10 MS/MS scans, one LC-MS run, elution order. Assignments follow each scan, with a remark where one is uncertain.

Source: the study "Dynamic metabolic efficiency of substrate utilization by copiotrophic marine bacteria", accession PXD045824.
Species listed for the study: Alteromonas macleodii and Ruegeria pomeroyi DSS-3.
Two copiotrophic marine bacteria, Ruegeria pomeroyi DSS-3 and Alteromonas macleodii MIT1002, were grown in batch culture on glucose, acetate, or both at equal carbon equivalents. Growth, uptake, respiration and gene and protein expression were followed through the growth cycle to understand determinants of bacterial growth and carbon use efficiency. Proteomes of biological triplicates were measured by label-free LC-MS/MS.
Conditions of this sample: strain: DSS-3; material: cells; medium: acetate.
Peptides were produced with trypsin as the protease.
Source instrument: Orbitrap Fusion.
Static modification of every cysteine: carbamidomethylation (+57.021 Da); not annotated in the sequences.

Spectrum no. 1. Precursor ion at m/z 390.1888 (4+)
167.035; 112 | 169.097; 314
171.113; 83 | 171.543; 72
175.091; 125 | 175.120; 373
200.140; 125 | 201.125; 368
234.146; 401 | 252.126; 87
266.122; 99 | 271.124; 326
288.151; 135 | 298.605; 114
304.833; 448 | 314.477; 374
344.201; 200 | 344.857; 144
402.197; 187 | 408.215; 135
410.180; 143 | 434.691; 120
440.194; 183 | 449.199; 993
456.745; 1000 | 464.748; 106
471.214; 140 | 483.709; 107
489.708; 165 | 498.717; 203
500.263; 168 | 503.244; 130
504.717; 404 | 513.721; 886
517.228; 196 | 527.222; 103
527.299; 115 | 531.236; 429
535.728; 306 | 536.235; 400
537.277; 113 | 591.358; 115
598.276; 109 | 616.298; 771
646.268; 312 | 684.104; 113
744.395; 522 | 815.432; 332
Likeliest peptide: MRNEDPAKVN[-17.0265]GESK (prob. 70%)
Measured neutral mass: 1556.726 Da
Peak labels: int. PA at 169.097, int. AK at 200.140, y2 at 234.146, b4++ at 266.122, b2-NH3 at 271.124, b2 at 288.151, y9+++ at 304.833, b3 at 402.197, y8++ at 408.215, y9++ at 456.745, b13+++ at 471.214, a4 at 503.244, y5 at 517.228, b4 at 531.236, b11++ at 598.276, y6 at 616.298, b5 at 646.268, y7 at 744.395, y8 at 815.432

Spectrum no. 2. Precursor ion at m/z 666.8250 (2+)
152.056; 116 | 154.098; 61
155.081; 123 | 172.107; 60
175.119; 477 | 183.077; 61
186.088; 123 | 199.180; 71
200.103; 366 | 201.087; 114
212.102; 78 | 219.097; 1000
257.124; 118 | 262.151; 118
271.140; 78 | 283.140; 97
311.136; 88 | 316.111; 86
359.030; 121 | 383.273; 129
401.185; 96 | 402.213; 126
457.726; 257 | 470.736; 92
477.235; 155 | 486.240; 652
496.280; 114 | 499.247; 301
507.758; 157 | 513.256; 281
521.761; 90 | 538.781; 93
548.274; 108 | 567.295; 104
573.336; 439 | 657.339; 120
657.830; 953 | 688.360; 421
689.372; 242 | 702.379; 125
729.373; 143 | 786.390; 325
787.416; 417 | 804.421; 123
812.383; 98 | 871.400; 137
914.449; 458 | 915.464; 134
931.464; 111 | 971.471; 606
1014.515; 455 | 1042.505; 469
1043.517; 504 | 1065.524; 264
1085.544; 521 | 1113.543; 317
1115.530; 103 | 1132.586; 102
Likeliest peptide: LLRDCAGQGAAAE selected as M+1 (prob. 99%)
Matched intensity: 47% | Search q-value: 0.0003 | Measured neutral mass: 1331.635 Da (M+1 peak) | Residues whose order the peaks leave open: L1-R3, D4-A6, A12-E13
Peak labels: a2 at 199.180, int. GAA at 200.103, y2-H2O at 201.087, y2 at 219.097, int. AGQ at 257.124, int. GAAA at 271.140, b3 at 383.273, b8++ at 457.726, b9-H2O++ at 477.235, b9++ at 486.240, b10++ at 521.761, b11-H2O++ at 548.274, b6 at 729.373, b7 at 786.390, b8 at 914.449, b9 at 971.471, a10 at 1014.515, b10 at 1042.505, a11 at 1085.544, b11 at 1113.543

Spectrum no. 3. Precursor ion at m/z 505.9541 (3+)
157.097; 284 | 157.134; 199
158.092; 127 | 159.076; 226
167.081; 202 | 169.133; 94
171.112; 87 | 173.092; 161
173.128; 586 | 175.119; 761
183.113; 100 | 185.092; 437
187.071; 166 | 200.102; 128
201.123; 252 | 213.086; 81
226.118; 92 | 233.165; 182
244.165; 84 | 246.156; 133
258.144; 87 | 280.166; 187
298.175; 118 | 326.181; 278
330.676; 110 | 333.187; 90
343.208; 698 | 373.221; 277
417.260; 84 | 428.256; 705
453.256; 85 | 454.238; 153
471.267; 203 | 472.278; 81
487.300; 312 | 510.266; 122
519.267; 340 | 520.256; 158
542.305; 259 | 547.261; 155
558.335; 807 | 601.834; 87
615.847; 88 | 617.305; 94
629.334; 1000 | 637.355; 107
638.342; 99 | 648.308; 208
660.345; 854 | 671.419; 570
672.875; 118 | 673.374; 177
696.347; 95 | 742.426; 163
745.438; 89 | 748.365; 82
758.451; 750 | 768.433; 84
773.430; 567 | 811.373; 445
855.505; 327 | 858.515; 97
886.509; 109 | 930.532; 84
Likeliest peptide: LFRQDLLSAQPAR selected as M+1 (prob. 99%)
Matched intensity: 53% | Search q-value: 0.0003 | Measured neutral mass: 1514.840 Da (M+1 peak) | Residues whose order the peaks leave open: L1-R3, Q4-D5
Peak labels: y1-NH3 at 158.092, int. SA at 159.076, int. LS-CO at 173.128, y1 at 175.119, int. LS-H2O at 183.113, int. AQ at 200.102, int. LS at 201.123, int. QP at 226.118, a2 at 233.165, y2 at 246.156, y3-NH3 at 326.181, b5++ at 330.676, y3 at 343.208, b3 at 417.260, y8++ at 428.256, y4-H2O at 453.256, y4-NH3 at 454.238, y4 at 471.267, y5 at 542.305, int. FRQD at 547.261, y6 at 629.334, b5 at 660.345, y7 at 742.426, a6 at 745.438, b6 at 773.430, y8 at 855.505, a7 at 858.515, b7 at 886.509

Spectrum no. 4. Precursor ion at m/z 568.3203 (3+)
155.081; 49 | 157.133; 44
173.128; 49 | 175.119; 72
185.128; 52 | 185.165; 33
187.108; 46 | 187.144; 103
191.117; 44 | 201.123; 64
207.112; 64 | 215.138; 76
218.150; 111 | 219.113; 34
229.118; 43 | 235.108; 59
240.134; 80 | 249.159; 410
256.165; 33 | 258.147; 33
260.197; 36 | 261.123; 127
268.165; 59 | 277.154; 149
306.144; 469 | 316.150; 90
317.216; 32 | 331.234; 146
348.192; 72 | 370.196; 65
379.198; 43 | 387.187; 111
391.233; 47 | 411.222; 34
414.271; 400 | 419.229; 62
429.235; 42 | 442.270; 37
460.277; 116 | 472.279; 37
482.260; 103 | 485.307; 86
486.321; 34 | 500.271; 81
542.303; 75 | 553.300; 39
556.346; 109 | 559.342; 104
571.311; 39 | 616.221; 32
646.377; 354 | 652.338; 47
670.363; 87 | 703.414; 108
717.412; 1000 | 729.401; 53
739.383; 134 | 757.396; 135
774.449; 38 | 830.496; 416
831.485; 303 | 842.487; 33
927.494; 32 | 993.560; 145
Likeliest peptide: LRGSAGQSLGAFAAPGLK selected as M+2 (prob. 99%)
Matched intensity: 22% | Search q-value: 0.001 | Measured neutral mass: 1701.939 Da (M+2 peak) | Residues whose order the peaks leave open: L1-G6, L9-G10, L17-K18
Peak labels: int. AAP at 240.134, int. SLG at 258.147, y2 at 260.197, int. PGL at 268.165, y3 at 317.216, b8-H2O++ at 370.196, b8++ at 379.198, y4 at 414.271, y5 at 485.307, b6 at 542.303, y6 at 556.346, b7 at 670.363, y7 at 703.414, a8 at 729.401, b8-H2O at 739.383, b8 at 757.396, y8 at 774.449, b10 at 927.494

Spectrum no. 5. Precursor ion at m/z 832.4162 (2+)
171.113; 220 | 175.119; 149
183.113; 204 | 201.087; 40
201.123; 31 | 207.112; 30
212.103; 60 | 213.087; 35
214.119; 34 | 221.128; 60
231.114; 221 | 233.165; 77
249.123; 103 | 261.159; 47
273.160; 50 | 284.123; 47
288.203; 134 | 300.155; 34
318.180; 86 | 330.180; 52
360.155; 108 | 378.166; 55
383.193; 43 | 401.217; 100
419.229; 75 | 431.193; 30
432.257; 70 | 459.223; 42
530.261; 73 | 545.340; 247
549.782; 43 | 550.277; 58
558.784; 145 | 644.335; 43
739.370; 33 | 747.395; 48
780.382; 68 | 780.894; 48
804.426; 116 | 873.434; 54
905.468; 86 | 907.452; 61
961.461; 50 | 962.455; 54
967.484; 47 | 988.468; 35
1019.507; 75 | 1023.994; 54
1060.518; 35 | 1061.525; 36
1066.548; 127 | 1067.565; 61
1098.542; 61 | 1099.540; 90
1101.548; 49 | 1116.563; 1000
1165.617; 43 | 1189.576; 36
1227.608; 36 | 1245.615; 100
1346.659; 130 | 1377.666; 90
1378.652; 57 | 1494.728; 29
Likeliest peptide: AVFTEPNTGSDLGSLR (prob. 99%)
Matched intensity: 69% | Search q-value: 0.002 | Measured neutral mass: 1662.818 Da | Termini: one end was not made by the enzyme | Residues whose order the peaks leave open: A1-V2, S10-D11, G13-S14
Peak labels: b2 at 171.113, y1 at 175.119, int. SL-H2O at 183.113, int. SL at 201.123, int. PN at 212.103, int. FT-CO at 221.128, int. FT-H2O at 231.114, int. FT at 249.123, y2 at 288.203, b3 at 318.180, int. FTE-H2O at 360.155, int. FTE at 378.166, b4-H2O at 401.217, b4 at 419.229, y4 at 432.257, b5-H2O at 530.261, y5 at 545.340, y11-H2O++ at 549.782, y11-NH3++ at 550.277, y11++ at 558.784, y7 at 747.395, y8 at 804.426, y9 at 905.468, y10 at 1019.507, y11-NH3 at 1099.540, y11 at 1116.563, y12 at 1245.615, y13 at 1346.659

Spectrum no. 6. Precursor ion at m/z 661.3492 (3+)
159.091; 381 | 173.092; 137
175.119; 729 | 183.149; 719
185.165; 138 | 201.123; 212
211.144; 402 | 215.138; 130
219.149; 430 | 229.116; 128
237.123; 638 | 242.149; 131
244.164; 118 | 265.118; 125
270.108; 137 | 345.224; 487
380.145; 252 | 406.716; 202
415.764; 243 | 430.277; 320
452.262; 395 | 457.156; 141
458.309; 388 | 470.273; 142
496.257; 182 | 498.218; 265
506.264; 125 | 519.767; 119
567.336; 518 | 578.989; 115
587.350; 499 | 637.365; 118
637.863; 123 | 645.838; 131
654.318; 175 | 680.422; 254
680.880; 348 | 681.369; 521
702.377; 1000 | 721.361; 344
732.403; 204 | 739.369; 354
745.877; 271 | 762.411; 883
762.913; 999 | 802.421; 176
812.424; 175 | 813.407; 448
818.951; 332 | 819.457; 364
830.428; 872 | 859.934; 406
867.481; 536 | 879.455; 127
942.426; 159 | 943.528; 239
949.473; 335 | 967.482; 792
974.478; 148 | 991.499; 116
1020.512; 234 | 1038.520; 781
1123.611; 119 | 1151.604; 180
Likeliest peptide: EAIRPGDLDALQDEIGIR selected as M+1 (prob. 99%)
Matched intensity: 46% | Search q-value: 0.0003 | Measured neutral mass: 1981.026 Da (M+1 peak) | Residues whose order the peaks leave open: E1-R4, P5-D7, L8-D9, G16-I17
Peak labels: a2 at 173.092, y1 at 175.119, int. DL-CO at 201.123, int. DL at 229.116, int. LQ at 242.149, int. PGD at 270.108, y3 at 345.224, y7-H2O++ at 406.716, b4-H2O at 452.262, y4 at 458.309, b4 at 470.273, int. PGDLD at 498.218, b10++ at 519.767, y5 at 587.350, y6 at 702.377, b7-H2O at 721.361, b7 at 739.369, y7-H2O at 812.424, y7-NH3 at 813.407, y7 at 830.428, y8 at 943.528, b9-H2O at 949.473, b9 at 967.482, b10-H2O at 1020.512, b10 at 1038.520, a11 at 1123.611, b11 at 1151.604

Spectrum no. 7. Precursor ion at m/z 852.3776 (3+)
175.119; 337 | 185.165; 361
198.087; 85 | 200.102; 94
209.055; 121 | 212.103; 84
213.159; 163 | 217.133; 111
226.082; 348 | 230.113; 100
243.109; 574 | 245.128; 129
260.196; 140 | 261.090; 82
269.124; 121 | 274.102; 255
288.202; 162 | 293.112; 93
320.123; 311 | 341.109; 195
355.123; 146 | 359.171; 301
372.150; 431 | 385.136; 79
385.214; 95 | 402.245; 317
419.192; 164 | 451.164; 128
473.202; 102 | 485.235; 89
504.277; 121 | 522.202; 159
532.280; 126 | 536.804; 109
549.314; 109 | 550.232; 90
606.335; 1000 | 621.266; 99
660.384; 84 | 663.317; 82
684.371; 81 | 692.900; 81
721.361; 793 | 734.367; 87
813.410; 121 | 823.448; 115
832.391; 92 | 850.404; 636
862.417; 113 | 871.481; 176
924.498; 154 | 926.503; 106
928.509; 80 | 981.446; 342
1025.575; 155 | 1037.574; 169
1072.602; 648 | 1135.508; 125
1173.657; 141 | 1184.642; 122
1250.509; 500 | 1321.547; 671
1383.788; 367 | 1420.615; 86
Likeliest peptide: VIDGFMAQTGDVAN[-17.0265]GDMEDGFNIR (prob. 70%)
Measured neutral mass: 2554.111 Da
Peak labels: y1 at 175.119, a2 at 185.165, int. AQ at 200.102, int. QT-H2O at 212.103, b2 at 213.159, int. AN[-17.0265]G at 226.082, int. QT at 230.113, int. ME at 261.090, int. TGD at 274.102, y2 at 288.202, int. DGF at 320.123, int. AN[-17.0265]GD at 341.109, y3 at 402.245, int. DGFM at 451.164, b5 at 532.280, y4 at 549.314, y5 at 606.335, b6 at 663.317, y6 at 721.361, y7-H2O at 832.391, y7 at 850.404, b8 at 862.417, y8 at 981.446, b11 at 1135.508, y11 at 1250.509, y12 at 1321.547, y13 at 1420.615

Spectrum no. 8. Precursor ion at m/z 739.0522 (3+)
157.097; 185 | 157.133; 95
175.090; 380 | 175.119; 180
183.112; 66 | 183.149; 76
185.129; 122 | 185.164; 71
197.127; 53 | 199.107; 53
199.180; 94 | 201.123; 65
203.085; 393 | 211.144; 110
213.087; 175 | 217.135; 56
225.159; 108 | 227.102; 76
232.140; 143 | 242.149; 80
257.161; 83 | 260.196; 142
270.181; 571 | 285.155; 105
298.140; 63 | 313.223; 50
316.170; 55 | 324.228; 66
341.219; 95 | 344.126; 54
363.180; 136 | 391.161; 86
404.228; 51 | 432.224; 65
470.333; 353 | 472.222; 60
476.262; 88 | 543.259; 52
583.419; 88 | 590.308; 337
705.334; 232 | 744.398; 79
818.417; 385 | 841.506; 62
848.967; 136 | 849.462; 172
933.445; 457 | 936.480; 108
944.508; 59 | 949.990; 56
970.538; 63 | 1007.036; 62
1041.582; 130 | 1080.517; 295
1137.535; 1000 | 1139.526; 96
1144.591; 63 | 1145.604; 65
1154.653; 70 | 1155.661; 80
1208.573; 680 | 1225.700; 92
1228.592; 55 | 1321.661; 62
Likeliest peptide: AMLSDPDMKALAEEELPLLK selected as M+1 (prob. 99%)
Matched intensity: 26% | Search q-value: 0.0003 | Measured neutral mass: 2214.135 Da (M+1 peak) | Residues whose order the peaks leave open: A1-M2, S4-D5, P6-K9, P17-L18, L19-K20
Peak labels: a2 at 175.090, b2 at 203.085, y2 at 260.196, int. KAL at 313.223, b3 at 316.170, int. LPL at 324.228, int. PDM at 344.126, y4 at 470.333, int. PDMK at 472.222, int. PDMKA at 543.259, y5 at 583.419, y7 at 841.506, y15++ at 848.967, y15++ isotope at 849.462, y17++ at 949.990, y8 at 970.538, y9 at 1041.582, y10 at 1154.653, y10 isotope at 1155.661, y11 at 1225.700

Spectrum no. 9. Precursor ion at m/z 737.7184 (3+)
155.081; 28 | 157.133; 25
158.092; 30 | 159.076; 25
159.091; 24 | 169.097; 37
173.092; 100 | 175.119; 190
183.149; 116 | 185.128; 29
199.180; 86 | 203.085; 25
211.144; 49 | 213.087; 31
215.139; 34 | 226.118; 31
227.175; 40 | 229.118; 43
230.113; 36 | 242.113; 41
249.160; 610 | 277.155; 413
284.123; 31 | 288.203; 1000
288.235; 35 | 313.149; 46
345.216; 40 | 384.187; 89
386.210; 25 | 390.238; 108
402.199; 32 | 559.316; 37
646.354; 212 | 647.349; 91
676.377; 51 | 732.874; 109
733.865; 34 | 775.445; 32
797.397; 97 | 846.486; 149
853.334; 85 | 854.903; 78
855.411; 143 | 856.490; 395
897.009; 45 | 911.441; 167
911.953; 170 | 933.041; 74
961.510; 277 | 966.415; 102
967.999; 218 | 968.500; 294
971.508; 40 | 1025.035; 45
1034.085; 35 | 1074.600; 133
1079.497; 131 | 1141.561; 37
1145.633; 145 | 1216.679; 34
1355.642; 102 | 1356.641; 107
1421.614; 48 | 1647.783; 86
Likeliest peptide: YLLLDEPFAGVDPISVGDIR plus a sodium ion in place of a proton (+21.982 Da), site not determined (prob. 90%)
Measured neutral mass: 2210.133 Da
Peak labels: y1-NH3 at 158.092, y1 at 175.119, int. PI-CO at 183.149, int. LL-CO at 199.180, int. PI at 211.144, int. DP at 213.087, int. LL at 227.175, int. LD at 229.118, a2 at 249.160, b2 at 277.155, y2 at 288.203, y3-NH3 at 386.210, b3 at 390.238, y5 at 559.316, y6 at 646.354, y15++ at 797.397, y16++ at 854.903, y16++ isotope at 855.411, y8 at 856.490, y17++ at 911.441, y18++ at 967.999, y18++ isotope at 968.500, y9 at 971.508, b10 at 1141.561, b12 at 1355.642, b12 isotope at 1356.641

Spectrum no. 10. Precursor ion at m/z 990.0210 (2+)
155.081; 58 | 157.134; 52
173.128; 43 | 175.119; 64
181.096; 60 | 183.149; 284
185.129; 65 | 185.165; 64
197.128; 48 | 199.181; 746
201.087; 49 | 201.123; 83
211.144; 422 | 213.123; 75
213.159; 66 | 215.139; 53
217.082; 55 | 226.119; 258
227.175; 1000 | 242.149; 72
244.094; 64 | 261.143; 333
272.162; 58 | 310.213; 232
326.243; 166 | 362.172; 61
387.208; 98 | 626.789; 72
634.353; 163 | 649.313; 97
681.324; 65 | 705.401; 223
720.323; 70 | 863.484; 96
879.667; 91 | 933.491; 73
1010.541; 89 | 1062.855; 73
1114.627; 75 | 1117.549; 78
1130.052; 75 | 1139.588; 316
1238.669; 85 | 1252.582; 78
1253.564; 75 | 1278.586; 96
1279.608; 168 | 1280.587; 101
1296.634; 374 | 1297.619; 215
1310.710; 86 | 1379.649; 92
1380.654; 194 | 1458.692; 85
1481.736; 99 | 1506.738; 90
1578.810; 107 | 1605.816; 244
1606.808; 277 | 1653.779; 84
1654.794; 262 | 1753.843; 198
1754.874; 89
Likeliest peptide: none found
Measured neutral mass: 1978.027 Da